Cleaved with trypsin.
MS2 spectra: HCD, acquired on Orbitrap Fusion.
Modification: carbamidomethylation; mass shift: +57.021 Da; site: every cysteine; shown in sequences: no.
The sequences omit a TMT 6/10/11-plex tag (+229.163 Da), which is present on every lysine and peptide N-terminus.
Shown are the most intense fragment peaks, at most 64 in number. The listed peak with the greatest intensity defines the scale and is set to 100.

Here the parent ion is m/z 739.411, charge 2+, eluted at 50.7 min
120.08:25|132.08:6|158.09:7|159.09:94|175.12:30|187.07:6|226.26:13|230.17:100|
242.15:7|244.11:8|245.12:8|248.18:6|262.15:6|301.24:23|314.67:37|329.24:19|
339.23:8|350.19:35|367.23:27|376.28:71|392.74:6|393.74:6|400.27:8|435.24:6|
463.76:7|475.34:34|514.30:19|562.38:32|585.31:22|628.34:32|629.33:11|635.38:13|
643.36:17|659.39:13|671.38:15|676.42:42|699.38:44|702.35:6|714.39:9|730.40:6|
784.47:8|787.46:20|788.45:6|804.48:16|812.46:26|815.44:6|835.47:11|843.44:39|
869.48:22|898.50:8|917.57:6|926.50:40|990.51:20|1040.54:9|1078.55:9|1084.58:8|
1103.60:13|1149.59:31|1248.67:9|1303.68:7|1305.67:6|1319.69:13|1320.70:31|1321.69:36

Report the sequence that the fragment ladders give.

For the precursor at m/z 739.411 in charge state 2+, the neutral mass is 1476.807 Da.

y ions in order from the C-terminus, measured from water plus a proton (19.018):
y1 175.12: +156.10 = R
y2 262.15: +87.03 = S
y? 635.38: +373.23 = an open gap
y? 835.47: +200.09 = tentatively A + E, order unknown
y? 1078.55: +243.08 = tentatively D + Q, or E + N, order unknown
y? 1149.59: +71.04 = A
Mass difference, last y ion to MH+: 328.22 = V with the terminal +229.16

We read the b series from the N-terminus, starting from a proton (1.007):
b1 329.24: +328.23 = V with the terminal +229.16
b2 400.27: +71.03 = A
b4 643.36: +243.09 = tentatively D + Q, or E + N, or G + W, order unknown
b5 714.39: +71.03 = A
b6 843.44: +129.05 = E
b7 990.51: +147.07 = F
b8 1103.60: +113.09 = L/I
The whole peptide (MH+ - H2O) lies 356.20 above the last b ion, matching an open gap

The complement of y 262.15 lies 113.07 from b 1103.60: L/I

Result: VA<243.09>AEFLLSR, incomplete where a mass is shown. Any L could be I.

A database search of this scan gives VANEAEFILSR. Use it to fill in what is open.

Gap 243.09 -> NE (243.086)
Calculated mass 1476.814 Da; observed 1476.807 Da.

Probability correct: 99%
Fragment annotation: Imm-F at 120.08, y1-NH3 at 158.09, y1 at 175.12, tag ion at 230.17, y2-NH3 at 245.12, y2 at 262.15, a1 at 301.24, b1 at 329.24, b2 at 400.27, y5 at 635.38, b4 at 643.36, b5 at 714.39, p-H2O^2+ at 730.40, a6 at 815.44, y7 at 835.47, b6 at 843.44, b7 at 990.51, y9 at 1078.55, b8 at 1103.60, y10 at 1149.59